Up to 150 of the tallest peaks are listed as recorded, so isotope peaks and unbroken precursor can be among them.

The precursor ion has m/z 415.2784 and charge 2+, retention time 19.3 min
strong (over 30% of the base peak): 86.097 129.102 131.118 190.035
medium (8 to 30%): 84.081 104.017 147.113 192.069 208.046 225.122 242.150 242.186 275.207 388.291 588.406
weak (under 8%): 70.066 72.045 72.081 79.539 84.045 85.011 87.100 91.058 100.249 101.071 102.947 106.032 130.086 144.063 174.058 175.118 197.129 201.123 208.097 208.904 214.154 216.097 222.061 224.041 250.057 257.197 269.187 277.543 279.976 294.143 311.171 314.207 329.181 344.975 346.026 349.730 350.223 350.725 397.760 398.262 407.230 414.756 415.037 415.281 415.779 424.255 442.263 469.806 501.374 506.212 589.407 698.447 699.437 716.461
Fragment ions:
86.097 Imm-L/I
129.102 y1-H2O
588.406 y5
242.150 b2
275.207 y2
147.113 y1
225.122 b2-NH3
242.186 int. IK
84.081 Imm-K-NH3
388.291 y3
350.223 y6-NH3++
201.123 int. SI
130.086 y1-NH3
415.281 precursor++
699.437 y6-NH3
329.181 b3
257.197 y2-H2O
349.730 y6-H2O++
589.407 y5 M+1
424.255 b4-H2O
501.374 y4
314.207 int. SII
716.461 y6
87.100 Imm-L/I M+1
311.171 b3-H2O
101.071 Imm-Q
214.154 a2
698.447 y6-H2O
216.097 int. QS
415.779 precursor++ M+1
442.263 b4
84.045 Imm-Q-NH3
350.725 y6-NH3++ M+1
Best hit: LQSIIKK
Probability: 99%
Mods: none
Theoretical neutral mass: 828.5433 Da
Share of listed intensity explained: 63%
Order not fixed by the main ion series: none

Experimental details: This sample is of Mus musculus origin. Conditions of this sample: strain: NIH-3T3; material: fibroblast cells; treatment: retroviral transduction of ARHGAP36-LAP; time: 24 hours after transduction; medium: DMEM with 10% calf serum; extract: LAP tandem affinity purification (anti-GFP and S-protein beads), on-bead digest. The digestion used trypsin.